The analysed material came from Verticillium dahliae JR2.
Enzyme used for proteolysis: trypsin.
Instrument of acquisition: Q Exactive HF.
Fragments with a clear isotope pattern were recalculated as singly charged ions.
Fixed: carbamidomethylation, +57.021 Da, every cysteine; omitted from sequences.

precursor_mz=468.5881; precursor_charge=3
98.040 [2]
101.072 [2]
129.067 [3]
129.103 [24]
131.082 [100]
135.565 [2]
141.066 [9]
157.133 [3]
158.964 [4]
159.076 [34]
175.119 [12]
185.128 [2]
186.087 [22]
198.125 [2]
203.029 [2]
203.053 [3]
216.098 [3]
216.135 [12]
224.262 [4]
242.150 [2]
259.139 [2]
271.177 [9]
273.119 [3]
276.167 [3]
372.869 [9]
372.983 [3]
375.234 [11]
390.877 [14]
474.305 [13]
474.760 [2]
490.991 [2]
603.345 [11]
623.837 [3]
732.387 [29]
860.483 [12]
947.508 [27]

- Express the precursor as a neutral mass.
  From (m/z − 1.00728) × 3 we get 1402.742 Da.

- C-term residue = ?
  Arginine (R).

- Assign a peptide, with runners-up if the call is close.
  1) SAGGALSKEEVVTR [near certain, 99%]

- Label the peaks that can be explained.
  175.12 y1 | 276.17 y2 | 375.23 y3 | 474.31 y4 | 603.35 y5 | 732.39 y6 | 860.48 y7 | 947.51 y8 | 159.08 b2 | 216.10 b3 | 273.12 b4 | 259.14 y2-NH3 | 141.07 b2-H2O | 131.08 a2 | 101.07 int. AG-CO | 129.07 int. AG | 157.13 int. AL-CO | 185.13 int. AL | 186.09 int. AGG | 198.13 int. SK-H2O | 216.14 int. SK | 242.15 int. GAL